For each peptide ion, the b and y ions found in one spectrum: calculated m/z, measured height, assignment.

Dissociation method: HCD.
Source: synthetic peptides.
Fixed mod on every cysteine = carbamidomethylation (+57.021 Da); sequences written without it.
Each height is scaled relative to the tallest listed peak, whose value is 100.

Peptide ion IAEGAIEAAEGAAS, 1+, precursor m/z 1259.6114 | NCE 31
177.087=1 y2
185.128=8 b2
305.146=1 y4
314.171=26 b3
371.193=31 b4
434.188=5 y5
442.230=100 b5
555.314=32 b6
576.262=3 y7
684.356=26 b7
705.305=3 y8
755.393=36 b8
826.430=20 b9
955.473=7 b10
1012.495=11 b11
1083.532=4 b12
1154.569=2 b13

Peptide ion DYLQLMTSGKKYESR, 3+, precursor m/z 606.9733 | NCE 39
175.119=100 y1
262.151=73 y2
279.098=76 b2
341.680=5 y5(2+)
391.194=16 y3
392.182=12 b3
405.727=6 y6(2+)
434.238=12 y7(2+)
477.754=29 y8(2+)
520.240=2 b4
528.278=33 y9(2+)
554.257=45 y4
593.798=33 y10(2+)
633.324=3 b5
650.340=25 y11(2+)
682.352=53 y5
714.369=6 y12(2+)
714.863=3 b12(2+)
770.911=4 y13(2+)
810.447=13 y6
867.468=31 y7
954.500=50 y8
1055.548=58 y9
1186.589=37 y10
1299.673=15 y11

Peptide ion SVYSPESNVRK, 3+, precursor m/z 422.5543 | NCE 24
187.108=18 b2
350.171=1 b3
415.230=87 y7(2+)
458.746=27 y8(2+)
516.325=1 y4
540.278=100 y9(2+)
589.812=2 y10(2+)
603.357=6 y5
732.400=3 y6
829.453=19 y7
916.485=2 y8

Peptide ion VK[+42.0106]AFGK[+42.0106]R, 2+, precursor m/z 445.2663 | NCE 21
175.119=2 y1
270.181=54 b2
341.218=16 b3
395.732=28 y6(2+)
402.246=10 y3
488.287=2 b4
549.314=24 y4
620.352=100 y5
790.457=7 y6

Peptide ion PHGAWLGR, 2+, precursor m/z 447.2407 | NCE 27
175.119=3 y1
232.140=2 y2
235.119=42 b2
292.140=2 b3
345.224=2 y3
363.178=2 b4
398.714=100 y7(2+)
531.304=5 y4
602.341=8 y5
659.362=86 y6
796.421=10 y7

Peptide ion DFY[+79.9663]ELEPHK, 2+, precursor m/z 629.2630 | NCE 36
147.113=19 y1
263.103=23 b2
284.172=32 y2
381.224=100 y3
506.132=22 b3
510.267=11 y4
571.750=2 y8(2+)
623.351=16 y5
635.175=16 b4
748.259=2 b5
752.394=19 y6
995.423=33 y7

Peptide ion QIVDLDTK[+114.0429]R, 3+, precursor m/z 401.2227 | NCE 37
175.119=87 y1
242.150=15 b2
259.656=1 y3(2+)
341.218=3 b3
417.257=35 y2
456.245=8 b4
514.275=1 b8(2+)
518.305=97 y3
569.329=1 b5
633.331=100 y4
746.416=28 y5
861.442=32 y6
960.511=2 y7

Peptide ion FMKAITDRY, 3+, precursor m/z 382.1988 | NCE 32
182.081=3 y1
277.632=3 y4(2+)
279.116=4 b2
338.182=35 y2
407.211=4 b3
433.740=13 y7(2+)
453.209=41 y3
478.248=25 b4
499.260=3 y8(2+)
554.257=96 y4
667.341=30 y5
738.378=100 y6
866.473=9 y7

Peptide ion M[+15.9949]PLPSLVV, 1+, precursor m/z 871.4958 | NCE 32
217.155=3 y2
245.095=53 b2
330.239=3 y3
358.180=100 b3
455.232=4 b4
514.324=71 y5
542.264=7 b5
627.408=5 y6
655.348=11 b6
724.460=2 y7
754.417=11 b7